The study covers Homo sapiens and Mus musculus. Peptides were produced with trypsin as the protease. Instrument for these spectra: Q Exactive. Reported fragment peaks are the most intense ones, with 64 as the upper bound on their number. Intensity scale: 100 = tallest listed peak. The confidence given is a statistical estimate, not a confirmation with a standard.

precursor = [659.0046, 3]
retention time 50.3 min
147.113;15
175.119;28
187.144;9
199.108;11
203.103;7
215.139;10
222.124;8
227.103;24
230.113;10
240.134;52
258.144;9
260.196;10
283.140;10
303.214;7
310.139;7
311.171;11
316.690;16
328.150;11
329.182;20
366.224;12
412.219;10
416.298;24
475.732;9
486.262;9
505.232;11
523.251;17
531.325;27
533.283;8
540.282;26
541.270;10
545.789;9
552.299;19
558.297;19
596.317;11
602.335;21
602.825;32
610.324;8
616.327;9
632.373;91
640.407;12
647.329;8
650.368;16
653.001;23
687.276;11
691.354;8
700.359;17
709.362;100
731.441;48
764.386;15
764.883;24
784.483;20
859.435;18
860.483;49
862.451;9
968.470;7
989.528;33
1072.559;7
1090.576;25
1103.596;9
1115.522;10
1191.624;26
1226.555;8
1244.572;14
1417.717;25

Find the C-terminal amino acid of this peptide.
R = arginine.

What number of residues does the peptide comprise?
17 residues.

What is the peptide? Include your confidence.
#1 EKATQPETTEEVTDLKR: 0.99

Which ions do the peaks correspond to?
175.119 (y(1)), 199.108 (int(PE-CO)), 203.103 (int(TT)), 227.103 (int(PE)), 230.113 (int(TQ)), 240.134 (b(2)-H2O), 258.144 (b(2)), 303.214 (y(2)), 310.139 (int(PET-H2O)), 311.171 (b(3)-H2O), 316.690 (y(5)^2), 328.150 (int(PET)), 329.182 (b(3)), 366.224 (y(6)^2), 412.219 (b(4)-H2O), 416.298 (y(3)), 486.262 (y(8)-H2O^2), 531.325 (y(4)), 540.282 (b(5)-H2O), 545.789 (y(9)^2), 596.317 (y(10)^2), 632.373 (y(5)), 653.001 (precursor-H2O^3), 700.359 (y(12)-H2O^2), 709.362 (y(12)^2), 731.441 (y(6)), 764.386 (y(13)-H2O^2), 764.883 (y(13)-NH3^2), 859.435 (y(15)^2), 860.483 (y(7)), 968.470 (b(9)-H2O), 989.528 (y(8)), 1072.559 (y(9)-H2O), 1090.576 (y(9)), 1115.522 (b(10)), 1191.624 (y(10)), 1226.555 (b(11)-H2O), 1244.572 (b(11)), 1417.717 (y(12))

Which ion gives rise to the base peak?
The annotation at m/z 709.362 is y(12)^2, which stands for the last 12 residues (PETTEEVTDLKR), charge 2+.

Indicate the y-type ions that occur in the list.
y1, y2, y3, y4, y5, y6, y7, y8, y9, y10, y12 and y15.

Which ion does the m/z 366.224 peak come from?
m/z 366.224 is identified as y(6)^2, representing the last 6 residues (VTDLKR), charge 2+.

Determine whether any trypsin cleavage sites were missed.
2, located after K2 and K16.